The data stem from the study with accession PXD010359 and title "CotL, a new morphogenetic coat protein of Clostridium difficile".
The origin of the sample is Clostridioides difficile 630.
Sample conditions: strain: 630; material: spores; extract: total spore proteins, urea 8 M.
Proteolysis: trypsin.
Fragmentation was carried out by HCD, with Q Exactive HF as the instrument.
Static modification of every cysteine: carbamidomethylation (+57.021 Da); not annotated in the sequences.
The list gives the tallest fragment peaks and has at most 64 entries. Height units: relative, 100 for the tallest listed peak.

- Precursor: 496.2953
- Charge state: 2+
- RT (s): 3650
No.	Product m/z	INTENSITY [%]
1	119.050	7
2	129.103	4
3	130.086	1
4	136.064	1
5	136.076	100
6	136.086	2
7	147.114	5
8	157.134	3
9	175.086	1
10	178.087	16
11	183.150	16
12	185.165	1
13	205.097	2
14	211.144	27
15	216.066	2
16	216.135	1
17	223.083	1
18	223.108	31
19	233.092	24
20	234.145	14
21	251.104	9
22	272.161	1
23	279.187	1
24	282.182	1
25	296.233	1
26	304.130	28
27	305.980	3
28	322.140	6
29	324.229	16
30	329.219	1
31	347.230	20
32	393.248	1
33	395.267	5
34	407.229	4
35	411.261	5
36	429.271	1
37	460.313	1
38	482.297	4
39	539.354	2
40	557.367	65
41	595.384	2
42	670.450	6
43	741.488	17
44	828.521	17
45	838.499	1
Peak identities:
y(1) +K 147.114
y(2) +S 234.145
y(3) +I 347.230
y(4) +I 460.313
y(5) +P 557.367
y(5)++ 279.187
y(6) +I 670.450
y(7) +A 741.488
y(8) +S 828.521
b(2) +YS 251.104
b(3) +A 322.140
y(1)-H2O 129.103
y(1)-NH3 130.086
y(2)-H2O 216.135
y(3)-H2O 329.219
y(5)-H2O 539.354
b(2)-H2O 233.092
b(3)-H2O 304.130
a(2) 223.108
internal IP-CO 183.150
internal IP 211.144
internal SAI 272.161
internal AIP 282.182
internal IPI 324.229
internal AIPI 395.267
internal PIIS 411.261
immonium Y 136.076
Candidate: YSAIPIISK
Confidence: secure
Elemental formula: C47H78N10O13 | Monoisotopic mass: 990.5750 Da | Precursor error: +1.1 ppm | Intensity explained: 89% | Bond coverage: 8 of 8